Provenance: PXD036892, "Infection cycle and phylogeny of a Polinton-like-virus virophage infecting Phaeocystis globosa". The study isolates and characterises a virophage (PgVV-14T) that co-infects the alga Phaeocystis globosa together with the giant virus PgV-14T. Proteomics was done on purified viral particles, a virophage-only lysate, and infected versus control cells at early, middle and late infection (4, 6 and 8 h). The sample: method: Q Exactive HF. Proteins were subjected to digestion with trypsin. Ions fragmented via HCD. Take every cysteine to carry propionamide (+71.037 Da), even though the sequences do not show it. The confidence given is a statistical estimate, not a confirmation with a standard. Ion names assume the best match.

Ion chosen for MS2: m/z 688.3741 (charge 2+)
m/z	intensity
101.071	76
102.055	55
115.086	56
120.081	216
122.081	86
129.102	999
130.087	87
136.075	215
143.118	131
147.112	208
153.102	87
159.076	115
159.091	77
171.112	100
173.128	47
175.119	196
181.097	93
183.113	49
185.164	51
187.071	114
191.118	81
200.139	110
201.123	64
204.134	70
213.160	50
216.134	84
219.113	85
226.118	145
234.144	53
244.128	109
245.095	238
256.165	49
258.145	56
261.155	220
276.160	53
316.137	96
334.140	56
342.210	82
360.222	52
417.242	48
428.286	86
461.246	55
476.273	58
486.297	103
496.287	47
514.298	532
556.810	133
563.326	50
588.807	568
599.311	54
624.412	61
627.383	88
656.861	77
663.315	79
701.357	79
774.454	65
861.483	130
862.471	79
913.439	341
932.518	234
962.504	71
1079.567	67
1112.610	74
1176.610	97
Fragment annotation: {"y1-18": 129.102, "y12^2+": 588.807, "y6": 514.298, "y10": 932.518, "y3": 261.155, "imm. F": 120.081, "y1": 147.112, "y12-64^2+": 556.810, "y9": 861.483, "b2": 200.139, "y3-17": 244.128, "y12": 1176.610, "y7": 627.383, "y1-17": 130.087, "internal PM[+15.9949]ASFL": 663.315, "y12-64": 1112.610, "y2": 204.134, "y8": 774.454, "y4": 360.222, "b2-17": 183.113, "y5": 417.242}
Proposed peptide: AKPM[+15.9949]ASFLPGVGGK [confident, 99%]
Modifications: oxidation on M4
Elemental formula: C62H102N16O17S
Theoretical neutral mass: 1374.7330 Da
Bonds covered: 11 of 13
Neutral mass: 1374.734 Da
Residues the ladder does not order: A1-K2, P3-M4